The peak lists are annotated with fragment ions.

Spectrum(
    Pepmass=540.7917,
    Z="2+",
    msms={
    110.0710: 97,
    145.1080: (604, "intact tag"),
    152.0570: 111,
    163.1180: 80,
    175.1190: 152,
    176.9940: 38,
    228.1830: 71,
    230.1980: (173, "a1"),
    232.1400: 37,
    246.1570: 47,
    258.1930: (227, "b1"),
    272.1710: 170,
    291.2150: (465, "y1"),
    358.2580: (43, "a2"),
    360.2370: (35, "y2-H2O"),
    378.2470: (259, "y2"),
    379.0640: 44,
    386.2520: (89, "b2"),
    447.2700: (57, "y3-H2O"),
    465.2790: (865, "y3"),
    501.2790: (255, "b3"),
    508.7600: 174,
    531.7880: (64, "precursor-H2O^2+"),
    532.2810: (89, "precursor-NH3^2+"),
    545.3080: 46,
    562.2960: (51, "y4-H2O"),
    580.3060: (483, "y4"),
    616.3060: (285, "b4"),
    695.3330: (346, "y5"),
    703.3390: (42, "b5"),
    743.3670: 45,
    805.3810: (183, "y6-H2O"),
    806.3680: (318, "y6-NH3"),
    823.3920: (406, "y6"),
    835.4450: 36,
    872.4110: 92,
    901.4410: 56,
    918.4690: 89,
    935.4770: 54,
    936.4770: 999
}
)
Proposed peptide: (itraq4)-LQDDSSK(itraq4)
ID confidence: very high
PTMs: an iTRAQ 4-plex tag on the N-terminus and an iTRAQ 4-plex tag on K7; Monoisotopic mass: 1079.5702 Da; Error: -1.3 ppm; Matched intensity: 69%; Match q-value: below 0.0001; From protein: Solute carrier family 22 member 21 (Slc22a21, Q9WTN6)

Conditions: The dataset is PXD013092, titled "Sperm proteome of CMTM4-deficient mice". Derived from Mus musculus. Conditions of this sample: material: sperm; itraq mix: Cmtm4 knockout and wild type. Protease used: trypsin. Which instrument? Q Exactive.